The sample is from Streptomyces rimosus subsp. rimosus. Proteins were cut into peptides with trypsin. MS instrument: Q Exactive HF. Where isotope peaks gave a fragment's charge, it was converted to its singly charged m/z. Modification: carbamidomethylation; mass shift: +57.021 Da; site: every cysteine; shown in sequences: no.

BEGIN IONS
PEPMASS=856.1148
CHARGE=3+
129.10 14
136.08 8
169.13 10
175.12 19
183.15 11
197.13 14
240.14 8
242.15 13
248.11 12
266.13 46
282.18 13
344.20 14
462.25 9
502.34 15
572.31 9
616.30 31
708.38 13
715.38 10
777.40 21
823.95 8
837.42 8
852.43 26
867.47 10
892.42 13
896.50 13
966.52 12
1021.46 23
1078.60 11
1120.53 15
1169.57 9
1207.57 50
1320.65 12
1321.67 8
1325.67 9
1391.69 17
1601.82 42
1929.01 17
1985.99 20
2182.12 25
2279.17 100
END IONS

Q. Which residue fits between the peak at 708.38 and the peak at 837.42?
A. Difference 129.04, in line with glutamate (E) (residue mass 129.04).

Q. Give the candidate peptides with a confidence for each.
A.
  AGHPVFVEKPLAISVEDCDTILR - confident, 99%

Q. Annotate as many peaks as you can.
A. 175.12 is y1, 502.34 is y4, 777.40 is y6, 892.42 is y7, 1021.46 is y8, 1120.53 is y9, 1207.57 is y10, 1320.65 is y11, 1391.69 is y12, 1601.82 is y14, 266.13 is b3, 462.25 is b5, 708.38 is b7, 837.42 is b8, 248.11 is b3-H2O, 169.13 is int(PV-CO), 197.13 is int(PV), 282.18 is int(PLA), 344.20 is int(PVF), 572.31 is int(PVFVE)

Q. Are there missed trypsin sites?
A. Missed sites: 0.